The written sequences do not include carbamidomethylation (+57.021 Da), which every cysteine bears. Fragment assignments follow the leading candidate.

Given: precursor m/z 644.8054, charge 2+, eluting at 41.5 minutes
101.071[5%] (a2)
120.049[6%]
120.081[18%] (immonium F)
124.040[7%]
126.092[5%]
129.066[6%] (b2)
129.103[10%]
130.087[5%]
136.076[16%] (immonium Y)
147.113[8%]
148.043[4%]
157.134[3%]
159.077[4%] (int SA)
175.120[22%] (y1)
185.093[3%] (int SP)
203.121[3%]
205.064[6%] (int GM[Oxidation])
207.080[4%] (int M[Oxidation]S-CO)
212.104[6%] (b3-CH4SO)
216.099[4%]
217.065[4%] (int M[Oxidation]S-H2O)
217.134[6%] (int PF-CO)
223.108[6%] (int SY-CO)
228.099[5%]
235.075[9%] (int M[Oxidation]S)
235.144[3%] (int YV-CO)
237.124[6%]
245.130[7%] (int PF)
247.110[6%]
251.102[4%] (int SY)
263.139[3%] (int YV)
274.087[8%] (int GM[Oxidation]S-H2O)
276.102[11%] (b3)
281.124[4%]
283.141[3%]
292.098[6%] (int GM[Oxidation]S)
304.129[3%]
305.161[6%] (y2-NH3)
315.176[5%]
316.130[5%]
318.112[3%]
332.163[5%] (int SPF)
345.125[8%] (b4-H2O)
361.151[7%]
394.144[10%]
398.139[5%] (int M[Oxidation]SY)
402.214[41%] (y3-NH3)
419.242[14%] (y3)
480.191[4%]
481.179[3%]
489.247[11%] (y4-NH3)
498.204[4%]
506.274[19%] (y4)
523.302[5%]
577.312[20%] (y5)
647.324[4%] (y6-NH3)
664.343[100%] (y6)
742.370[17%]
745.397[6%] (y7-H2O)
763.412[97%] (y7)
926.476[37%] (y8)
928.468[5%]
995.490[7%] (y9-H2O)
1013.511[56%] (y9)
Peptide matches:
1. AGM[Oxidation]SYVSASPFR, 99%
PTMs: oxidation on M3 | Monoisotopic mass: 1287.5918 Da | Mass error: +3.5 ppm | Bonds covered: 9 of 11 | Protein: Pyruvate, phosphate dikinase (HMPREF9195_01459, A0AA87NQM2) | Location: 866-877 | Observed mass: 1287.596 Da | Residues the ladder does not order: A1-G2, P10-F11

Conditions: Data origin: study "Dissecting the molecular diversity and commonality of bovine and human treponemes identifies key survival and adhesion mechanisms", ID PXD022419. Sample details: organism: Treponema sp. T19; material: cell pellet. Proteolysis: trypsin. Instrument of acquisition: Q Exactive.